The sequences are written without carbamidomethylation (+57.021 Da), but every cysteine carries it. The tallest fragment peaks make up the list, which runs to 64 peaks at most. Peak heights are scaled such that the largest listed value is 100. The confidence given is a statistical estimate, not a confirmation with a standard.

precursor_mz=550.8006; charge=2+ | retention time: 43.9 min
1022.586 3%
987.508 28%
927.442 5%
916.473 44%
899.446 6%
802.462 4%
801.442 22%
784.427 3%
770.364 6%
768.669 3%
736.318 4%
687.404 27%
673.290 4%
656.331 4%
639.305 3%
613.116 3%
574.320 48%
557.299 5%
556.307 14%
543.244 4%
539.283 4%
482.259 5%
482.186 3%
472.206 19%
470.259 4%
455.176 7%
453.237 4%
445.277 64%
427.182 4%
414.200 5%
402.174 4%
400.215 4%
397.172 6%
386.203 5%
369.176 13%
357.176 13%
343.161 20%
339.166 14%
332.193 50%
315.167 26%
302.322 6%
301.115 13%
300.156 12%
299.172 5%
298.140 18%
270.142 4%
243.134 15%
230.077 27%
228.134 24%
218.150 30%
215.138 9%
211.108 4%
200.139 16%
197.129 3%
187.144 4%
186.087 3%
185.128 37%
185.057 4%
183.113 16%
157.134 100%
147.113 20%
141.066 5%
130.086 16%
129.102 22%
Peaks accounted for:
y1 +K: 147.113
y2 +A: 218.150
y3 +N: 332.193
y4 +L: 445.277
y5 +E: 574.320
y6 +L: 687.404
y7 +N: 801.442
y8 +D: 916.473
y9 +A: 987.508
b2 +LA: 185.128
b3 +D: 300.156
b4 +N: 414.200
b6 +LE: 656.331
y1-H2O: 129.102
y1-NH3: 130.086
y2-H2O: 200.139
y3-NH3: 315.167
y5-H2O: 556.307
y5-NH3: 557.299
y7-NH3: 784.427
y8-NH3: 899.446
b4-NH3: 397.172
b6-NH3: 639.305
a2: 157.134
a4: 386.203
NA internal: 186.087
LE-CO internal: 215.138
NL internal: 228.134
DN internal: 230.077
LE internal: 243.134
LNA internal: 299.172
ADN internal: 301.115
NLE-H2O internal: 339.166
DNL internal: 343.161
NLE internal: 357.176
NLEL internal: 470.259
DNLE internal: 472.206
Best match: LADNLELNAK [99%]
Molecular formula: C47H81N13O17
Theoretical neutral mass: 1099.5873 Da
Precursor mass error: -0.6 ppm
Share of listed intensity explained: 84%
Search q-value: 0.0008
Protein's organism: Mus musculus
Cleavage: one end was not made by the enzyme

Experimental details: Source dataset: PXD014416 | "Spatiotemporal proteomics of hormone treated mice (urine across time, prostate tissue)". The sample was obtained from Mus musculus. Sample details: material: urine; treatment: untreated (before hormone pellet); time: 0 weeks. Digestion protease: trypsin. The instrument was Q Exactive, and the fragmentation method was HCD.